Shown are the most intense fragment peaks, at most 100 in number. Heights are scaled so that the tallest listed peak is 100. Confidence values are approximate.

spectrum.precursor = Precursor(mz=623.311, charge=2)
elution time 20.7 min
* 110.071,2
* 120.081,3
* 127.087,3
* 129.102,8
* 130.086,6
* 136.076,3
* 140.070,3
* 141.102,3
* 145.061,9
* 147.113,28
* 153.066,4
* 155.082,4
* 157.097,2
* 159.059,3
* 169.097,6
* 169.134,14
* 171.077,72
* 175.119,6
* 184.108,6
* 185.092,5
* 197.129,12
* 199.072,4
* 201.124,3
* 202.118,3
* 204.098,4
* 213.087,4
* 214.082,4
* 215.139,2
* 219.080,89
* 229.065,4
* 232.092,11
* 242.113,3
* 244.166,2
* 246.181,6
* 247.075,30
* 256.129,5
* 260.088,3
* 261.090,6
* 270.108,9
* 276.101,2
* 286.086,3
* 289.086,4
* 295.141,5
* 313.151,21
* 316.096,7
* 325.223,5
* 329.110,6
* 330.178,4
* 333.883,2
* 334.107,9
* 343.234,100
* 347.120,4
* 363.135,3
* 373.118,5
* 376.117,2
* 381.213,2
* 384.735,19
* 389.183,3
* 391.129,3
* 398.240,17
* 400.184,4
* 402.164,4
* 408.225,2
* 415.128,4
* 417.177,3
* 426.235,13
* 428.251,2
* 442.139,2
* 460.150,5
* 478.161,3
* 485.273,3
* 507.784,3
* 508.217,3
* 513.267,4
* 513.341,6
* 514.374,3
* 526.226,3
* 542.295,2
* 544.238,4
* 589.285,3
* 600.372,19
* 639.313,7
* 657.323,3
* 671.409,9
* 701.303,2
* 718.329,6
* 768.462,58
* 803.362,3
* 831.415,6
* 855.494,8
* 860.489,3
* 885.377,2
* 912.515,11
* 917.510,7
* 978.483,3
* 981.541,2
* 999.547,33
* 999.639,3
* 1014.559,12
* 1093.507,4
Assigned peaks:
| m/z | ion |
|---|---|
| 147.113 | y1 +K |
| 246.181 | y2 +V |
| 343.234 | y3 +P |
| 513.341 | y5 +GI |
| 600.372 | y6 +S |
| 671.409 | y7 +A |
| 768.462 | y8 +P |
| 384.735 | y8++ |
| 855.494 | y9 +S |
| 428.251 | y9++ |
| 912.515 | y10 +G |
| 999.547 | y11 +S |
| 247.075 | b2 +DM |
| 334.107 | b3 +S |
| 391.129 | b4 +G |
| 478.161 | b5 +S |
| 129.102 | y1-H2O |
| 130.086 | y1-NH3 |
| 325.223 | y3-H2O |
| 981.541 | y11-H2O |
| 229.065 | b2-H2O |
| 316.096 | b3-H2O |
| 373.118 | b4-H2O |
| 460.150 | b5-H2O |
| 885.377 | b10-H2O |
| 219.080 | a2 |
| 363.135 | a4 |
| 141.102 | internal PA-CO |
| 145.061 | internal SG |
| 157.097 | internal SP-CO |
| 169.097 | internal PA |
| 169.134 | internal PV-CO |
| 185.092 | internal SP |
| 197.129 | internal PV |
| 214.082 | internal SGS-H2O |
| 232.092 | internal SGS |
| 242.113 | internal GSP |
| 256.129 | internal SPA |
| 276.101 | internal MSG |
| 313.151 | internal GSPA |
| 426.235 | internal PASGI |
Potential peptides:
#1 DMSGSPASGIPVK, probability 0.99
Modifications: none | Theoretical neutral mass: 1244.6071 Da | Explained intensity: 66% | Backbone bonds with an ion: 10 of 12 | Precursor neutral mass: 1244.607 Da | Order not shown by the fragments: D1-M2, G9-I10

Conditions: Proteins were cut into peptides with trypsin. Acquired on Q Exactive.